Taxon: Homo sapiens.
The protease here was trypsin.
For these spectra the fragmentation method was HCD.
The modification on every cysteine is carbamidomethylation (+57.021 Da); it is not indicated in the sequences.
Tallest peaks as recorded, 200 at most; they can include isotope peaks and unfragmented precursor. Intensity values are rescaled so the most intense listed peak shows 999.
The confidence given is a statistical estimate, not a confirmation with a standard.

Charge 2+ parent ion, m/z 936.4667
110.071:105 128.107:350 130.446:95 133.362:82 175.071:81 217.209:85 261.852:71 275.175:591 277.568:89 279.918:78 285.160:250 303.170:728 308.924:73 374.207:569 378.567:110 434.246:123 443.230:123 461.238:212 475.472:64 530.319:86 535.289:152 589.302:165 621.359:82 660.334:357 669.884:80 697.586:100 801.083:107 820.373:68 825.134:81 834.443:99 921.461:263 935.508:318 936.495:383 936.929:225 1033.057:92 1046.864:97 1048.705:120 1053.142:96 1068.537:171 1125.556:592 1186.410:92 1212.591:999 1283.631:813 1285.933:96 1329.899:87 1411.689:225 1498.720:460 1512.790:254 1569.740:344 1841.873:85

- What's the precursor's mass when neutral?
  1870.919 Da, the result of (m/z minus 1.00728) times 2.

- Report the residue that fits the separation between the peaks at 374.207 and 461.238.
  The gap is 87.031, which matches serine (S), residue mass 87.032.

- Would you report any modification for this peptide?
  Yes - acetylation on the N-terminus.

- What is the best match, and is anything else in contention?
  #1 [+42.0106]-IFASQASGFSDALTGMVK: 99%

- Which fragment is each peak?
  y4 = 434.25 | y5 = 535.29 | y8 = 834.44 | y9 = 921.46 | y10 = 1068.54 | y11 = 1125.56 | y12 = 1212.59 | y13 = 1283.63 | y14 = 1411.69 | y15 = 1498.72 | y16 = 1569.74 | b2 = 303.17 | b3 = 374.21 | b4 = 461.24 | b5 = 589.30 | b6 = 660.33 | b2-H2O = 285.16 | b4-H2O = 443.23 | a1 = 128.11 | a2 = 275.18

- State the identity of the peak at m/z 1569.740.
  The ion observed at m/z 1569.740 is y16. It represents the last 16 residues (ASQASGFSDALTGMVK), charge 1+.

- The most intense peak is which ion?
  m/z 1212.591 is y12: the last 12 residues (SGFSDALTGMVK), charge 1+.

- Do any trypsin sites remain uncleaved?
  No missed sites.